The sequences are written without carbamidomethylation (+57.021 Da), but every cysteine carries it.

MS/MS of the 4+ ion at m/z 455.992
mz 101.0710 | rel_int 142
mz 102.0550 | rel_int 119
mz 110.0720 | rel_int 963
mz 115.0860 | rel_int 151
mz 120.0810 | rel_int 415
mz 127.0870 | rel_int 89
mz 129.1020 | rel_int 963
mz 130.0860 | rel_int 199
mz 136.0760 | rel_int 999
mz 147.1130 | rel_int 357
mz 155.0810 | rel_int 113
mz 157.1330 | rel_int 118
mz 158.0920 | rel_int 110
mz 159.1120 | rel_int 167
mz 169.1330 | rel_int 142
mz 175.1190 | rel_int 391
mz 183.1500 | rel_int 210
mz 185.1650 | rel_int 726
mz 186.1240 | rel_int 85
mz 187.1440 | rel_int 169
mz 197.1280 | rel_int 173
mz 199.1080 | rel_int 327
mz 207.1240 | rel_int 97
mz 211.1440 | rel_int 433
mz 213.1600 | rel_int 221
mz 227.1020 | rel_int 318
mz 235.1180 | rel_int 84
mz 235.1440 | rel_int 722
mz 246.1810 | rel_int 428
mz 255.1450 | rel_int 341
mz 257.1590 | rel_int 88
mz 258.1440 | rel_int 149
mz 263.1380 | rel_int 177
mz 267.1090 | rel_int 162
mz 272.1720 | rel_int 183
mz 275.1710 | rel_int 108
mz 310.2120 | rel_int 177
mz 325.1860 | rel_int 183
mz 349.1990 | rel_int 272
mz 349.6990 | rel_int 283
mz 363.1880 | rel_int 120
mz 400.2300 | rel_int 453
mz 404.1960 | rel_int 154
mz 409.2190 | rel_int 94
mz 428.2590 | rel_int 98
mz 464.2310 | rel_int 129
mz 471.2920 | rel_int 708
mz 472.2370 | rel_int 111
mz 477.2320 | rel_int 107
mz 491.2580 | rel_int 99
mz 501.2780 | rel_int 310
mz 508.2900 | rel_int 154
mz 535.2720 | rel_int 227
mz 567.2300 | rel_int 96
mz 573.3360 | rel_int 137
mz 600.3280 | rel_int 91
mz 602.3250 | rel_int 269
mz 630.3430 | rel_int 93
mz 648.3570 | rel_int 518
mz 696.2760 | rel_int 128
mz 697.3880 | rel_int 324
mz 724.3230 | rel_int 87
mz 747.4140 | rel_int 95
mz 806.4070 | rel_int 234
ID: KLEHVSSPHGFTTGAPR, 99%
Modifications: none | Molecular formula: C80H125N25O24 | Theoretical neutral mass: 1819.9329 Da | Protein: EDC4-like protein pdc1 beta-propeller domain-containing protein (NCU05375, V5IPU5) | Position in protein: 397-413 | Order taken from the database: K1-H4, V5-P8, H9-F11, G14-A15
Assignments:
102.0550,E immonium
110.0720,H immonium
120.0810,F immonium
158.0920,y1-NH3
175.1190,y1
255.1450,y2-NH3
272.1720,y2
400.2300,y4
472.2370,y9²⁺
491.2580,b4-NH3
501.2780,y5
508.2900,b4
602.3250,y6

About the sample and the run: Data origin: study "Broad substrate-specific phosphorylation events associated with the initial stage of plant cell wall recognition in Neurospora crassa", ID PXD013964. The biological material was derived from Neurospora crassa. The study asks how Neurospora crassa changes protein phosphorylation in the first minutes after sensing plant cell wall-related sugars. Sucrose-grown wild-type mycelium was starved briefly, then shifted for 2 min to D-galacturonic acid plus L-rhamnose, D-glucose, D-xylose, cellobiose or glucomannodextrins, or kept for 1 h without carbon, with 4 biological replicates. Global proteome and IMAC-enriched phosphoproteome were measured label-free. Mycelia lysed, reduced, alkylated, trypsin digested, C18 desalted; 200 µg peptides enriched for phosphopeptides by Fe3+-NTA IMAC; label-free LC-MS/MS on Q Exactive (HF) for global and phospho-proteome. Peptides were produced with trypsin as the protease.